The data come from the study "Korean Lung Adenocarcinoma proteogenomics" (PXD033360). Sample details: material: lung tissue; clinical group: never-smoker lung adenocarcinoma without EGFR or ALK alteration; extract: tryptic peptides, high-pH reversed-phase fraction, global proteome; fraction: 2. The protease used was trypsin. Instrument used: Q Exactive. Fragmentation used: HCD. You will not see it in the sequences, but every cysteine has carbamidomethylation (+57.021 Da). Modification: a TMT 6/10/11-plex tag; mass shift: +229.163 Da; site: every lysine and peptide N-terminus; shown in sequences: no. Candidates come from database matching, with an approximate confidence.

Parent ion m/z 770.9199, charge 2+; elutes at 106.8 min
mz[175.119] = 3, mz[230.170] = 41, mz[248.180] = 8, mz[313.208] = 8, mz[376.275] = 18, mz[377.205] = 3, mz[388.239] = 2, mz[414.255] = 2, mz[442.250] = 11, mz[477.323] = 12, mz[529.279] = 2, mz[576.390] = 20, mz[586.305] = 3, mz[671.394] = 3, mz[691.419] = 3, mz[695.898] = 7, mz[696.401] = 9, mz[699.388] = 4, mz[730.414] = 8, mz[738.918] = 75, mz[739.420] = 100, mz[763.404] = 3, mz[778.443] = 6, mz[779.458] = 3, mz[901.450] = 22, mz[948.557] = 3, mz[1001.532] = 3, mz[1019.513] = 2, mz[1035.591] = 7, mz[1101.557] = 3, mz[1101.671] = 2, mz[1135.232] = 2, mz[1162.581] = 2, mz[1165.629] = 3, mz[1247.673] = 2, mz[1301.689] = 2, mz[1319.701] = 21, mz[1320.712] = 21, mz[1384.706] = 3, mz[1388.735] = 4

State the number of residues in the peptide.
It has 10 residues.

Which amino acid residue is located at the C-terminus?
K (lysine).

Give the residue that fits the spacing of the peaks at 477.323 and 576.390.
Observed difference: 99.067. Matching residue: valine (V). Residue mass: 99.068.

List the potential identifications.
M[Oxidation]ESGLSDVTK (prob. 99%)

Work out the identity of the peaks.
230.170 tag ion; 376.275 y1; 377.205 b1; 442.250 b2-CH4SO; 477.323 y2; 529.279 b3-CH4SO; 576.390 y3; 586.305 b4-CH4SO; 691.419 y4; 699.388 b5-CH4SO; 738.918 precursor-CH4SO++; 739.420 precursor-CH4SO++ isotope; 778.443 y5; 901.450 b7-CH4SO; 948.557 y7; 1035.591 y8; 1101.557 b9-CH4SO

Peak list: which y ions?
y1, y2, y3, y4, y5, y7 and y8.

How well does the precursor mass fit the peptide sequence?
The calculated value is m/z 770.9183, and the resulting error is +2.1 ppm.

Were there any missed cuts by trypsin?
No site was missed.

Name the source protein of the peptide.
Protein THEM6 (THEM6, Q8WUY1), residues 197 to 206.